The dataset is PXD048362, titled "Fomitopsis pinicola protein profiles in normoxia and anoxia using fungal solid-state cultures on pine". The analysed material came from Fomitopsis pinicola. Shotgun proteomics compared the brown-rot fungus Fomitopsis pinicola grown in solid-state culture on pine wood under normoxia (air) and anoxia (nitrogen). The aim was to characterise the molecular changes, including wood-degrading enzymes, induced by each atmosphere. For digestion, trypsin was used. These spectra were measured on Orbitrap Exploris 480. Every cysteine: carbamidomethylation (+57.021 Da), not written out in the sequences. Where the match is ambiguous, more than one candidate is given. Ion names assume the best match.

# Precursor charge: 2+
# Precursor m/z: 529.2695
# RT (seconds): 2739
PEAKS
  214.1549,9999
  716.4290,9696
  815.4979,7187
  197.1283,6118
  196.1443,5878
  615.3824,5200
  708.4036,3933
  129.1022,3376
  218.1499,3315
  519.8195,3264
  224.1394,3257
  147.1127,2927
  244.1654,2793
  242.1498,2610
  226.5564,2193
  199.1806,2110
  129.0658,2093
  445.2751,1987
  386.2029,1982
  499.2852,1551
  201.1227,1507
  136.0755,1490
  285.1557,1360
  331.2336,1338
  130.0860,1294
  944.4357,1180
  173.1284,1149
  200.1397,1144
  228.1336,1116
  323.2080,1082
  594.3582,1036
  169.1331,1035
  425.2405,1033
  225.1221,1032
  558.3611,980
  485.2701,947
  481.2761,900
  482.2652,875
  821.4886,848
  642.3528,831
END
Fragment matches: y8 (944.4357), immonium Y (136.0755)
Leading candidate: IGYSADYLR (0.60)
Precursor neutral mass: 1056.524 Da
Looks chimeric with: QIVTGLNIAK, 2+, precursor 528.82. Ions: y1 (147.1127), y2 (218.1499), b2 (242.1498), y3 (331.2336), y4 (445.2751), b5 (499.2852), y5 (558.3611), y6 (615.3824), y7 (716.4290), y8 (815.4979)